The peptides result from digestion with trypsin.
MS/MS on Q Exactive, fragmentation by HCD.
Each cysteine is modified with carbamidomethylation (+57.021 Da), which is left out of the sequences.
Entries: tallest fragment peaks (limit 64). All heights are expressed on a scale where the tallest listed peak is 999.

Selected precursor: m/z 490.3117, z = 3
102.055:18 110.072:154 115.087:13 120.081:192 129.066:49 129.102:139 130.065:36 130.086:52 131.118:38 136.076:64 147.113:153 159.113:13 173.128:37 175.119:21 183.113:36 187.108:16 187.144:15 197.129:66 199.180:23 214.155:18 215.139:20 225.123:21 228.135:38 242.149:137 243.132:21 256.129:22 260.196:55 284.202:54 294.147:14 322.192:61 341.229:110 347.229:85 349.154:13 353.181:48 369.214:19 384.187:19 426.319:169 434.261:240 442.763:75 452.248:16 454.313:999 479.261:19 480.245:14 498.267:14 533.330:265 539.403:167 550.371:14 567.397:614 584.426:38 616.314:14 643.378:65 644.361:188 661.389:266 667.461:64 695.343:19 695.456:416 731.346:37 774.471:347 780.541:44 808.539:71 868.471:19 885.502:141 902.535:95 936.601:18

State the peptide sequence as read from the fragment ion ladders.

The 3+ precursor at m/z 490.3117 corresponds to a neutral mass of 1467.913 Da.

y-ion ladder, read starting at the C-terminus, from H2O plus a proton (19.018):
y1 147.113: +128.095 = K
y2 260.196: +113.083 = L/I
y3 347.229: +87.033 = S
y4 434.261: +87.032 = S
y5 533.330: +99.069 = V
y6 661.389: +128.059 = Q
y7 774.471: +113.082 = L/I
y8 902.535: +128.064 = Q
Gap from the last y ion to MH+: 566.39 = a stretch that the mass alone does not identify

From a start of one proton (1.007), the b ions read from the N-terminal end:
b 341.229: +340.222 = a stretch that the mass alone does not identify
b 454.313: +113.084 = L/I
b 567.397: +113.084 = L/I
b 695.456: +128.059 = Q
b 808.539: +113.083 = L/I
b 936.601: +128.062 = Q

Reading, N- to C-terminus: [340.222 Da]LLQLQVSSLK (unresolved stretches are given as masses). Leu and Ile weigh the same, so both are written L.

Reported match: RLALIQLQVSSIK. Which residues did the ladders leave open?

340.222 Da is RLA, whose residues add up to 340.222.
Whole peptide: calculated 1467.914 Da, measured 1467.913.

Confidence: 99%
Fragment annotation: {"b(4)": 454.313, "b(5)": 567.397, "b(6)": 695.456, "y(7)": 774.471, "y(6)": 661.389, "y(5)": 533.330, "y(4)": 434.261, "y(6)-NH3": 644.361, "a(4)": 426.319, "a(5)": 539.403, "y(1)": 147.113, "y(8)-NH3": 885.502, "y(1)-H2O": 129.102, "internal IQ": 242.149, "b(3)": 341.229, "y(8)": 902.535, "y(3)": 347.229, "y(8)-H2O++": 442.763, "b(7)": 808.539, "y(6)-H2O": 643.378, "a(6)": 667.461, "y(6)-H2O++": 322.192, "y(2)": 260.196, "b(5)++": 284.202, "y(1)-NH3": 130.086, "a(7)": 780.541, "internal QV": 228.135, "b(8)": 936.601, "internal IQ-CO": 214.155, "internal VS": 187.108, "b(5)-NH3": 550.371, "internal VS-CO": 159.113}